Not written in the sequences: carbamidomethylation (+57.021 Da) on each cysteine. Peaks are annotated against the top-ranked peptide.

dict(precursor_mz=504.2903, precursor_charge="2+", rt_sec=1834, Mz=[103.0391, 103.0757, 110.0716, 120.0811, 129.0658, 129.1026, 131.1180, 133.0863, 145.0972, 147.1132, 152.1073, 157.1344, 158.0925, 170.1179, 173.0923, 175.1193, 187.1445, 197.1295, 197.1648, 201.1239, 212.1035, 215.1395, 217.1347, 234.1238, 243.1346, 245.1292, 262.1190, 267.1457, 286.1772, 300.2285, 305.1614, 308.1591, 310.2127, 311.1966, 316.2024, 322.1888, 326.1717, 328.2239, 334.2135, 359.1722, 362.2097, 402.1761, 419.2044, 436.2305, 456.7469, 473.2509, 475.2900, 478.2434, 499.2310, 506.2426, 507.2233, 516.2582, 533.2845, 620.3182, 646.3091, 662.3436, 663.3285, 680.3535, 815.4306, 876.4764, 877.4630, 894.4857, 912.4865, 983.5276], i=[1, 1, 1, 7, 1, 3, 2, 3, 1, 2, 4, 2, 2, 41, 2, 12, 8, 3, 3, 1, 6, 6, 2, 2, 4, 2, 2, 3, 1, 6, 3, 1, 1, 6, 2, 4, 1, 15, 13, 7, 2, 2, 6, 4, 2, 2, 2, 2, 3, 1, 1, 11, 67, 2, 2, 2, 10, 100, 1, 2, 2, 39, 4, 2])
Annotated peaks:
m/z 175.1193: y(1)
m/z 322.1888: y(2)
m/z 436.2305: y(3)
m/z 533.2845: y(4)
m/z 267.1457: y(4)^2+
m/z 680.3535: y(5)
m/z 894.4857: y(6)
m/z 328.2239: b(2)
m/z 475.2900: b(3)
m/z 158.0925: y(1)-NH3
m/z 305.1614: y(2)-NH3
m/z 419.2044: y(3)-NH3
m/z 516.2582: y(4)-NH3
m/z 663.3285: y(5)-NH3
m/z 877.4630: y(6)-NH3
m/z 310.2127: b(2)-H2O
m/z 311.1966: b(2)-NH3
m/z 300.2285: a(2)
m/z 212.1035: PN internal
m/z 217.1347: FP-CO internal
m/z 234.1238: NF-CO internal
m/z 245.1292: FP internal
m/z 262.1190: NF internal
m/z 334.2135: K[hydroxyisobutyryl]F-CO internal
m/z 359.1722: FPN internal
m/z 362.2097: K[hydroxyisobutyryl]F internal
m/z 506.2426: FPNF internal
m/z 120.0811: immonium F
Candidates:
  IK[hydroxyisobutyryl]FPNFR - fairly high, 90%
Modifications: hydroxyisobutyrylation on K2
Molecular formula: C49H74N12O11
Calculated mass: 1006.5600 Da
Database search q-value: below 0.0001
Protein match: MICOS complex subunit MIC13 (Micos13, Q8R404)
Location: 76-82
Protein's organism: Mus musculus
Precursor neutral mass: 1006.566 Da
Order not shown by the fragments: none

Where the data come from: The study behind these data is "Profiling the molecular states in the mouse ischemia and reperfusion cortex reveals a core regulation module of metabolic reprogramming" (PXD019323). The sample under study is from Mus musculus. The proteins were cleaved with trypsin. Recorded with HCD fragmentation (instrument: Q Exactive Plus).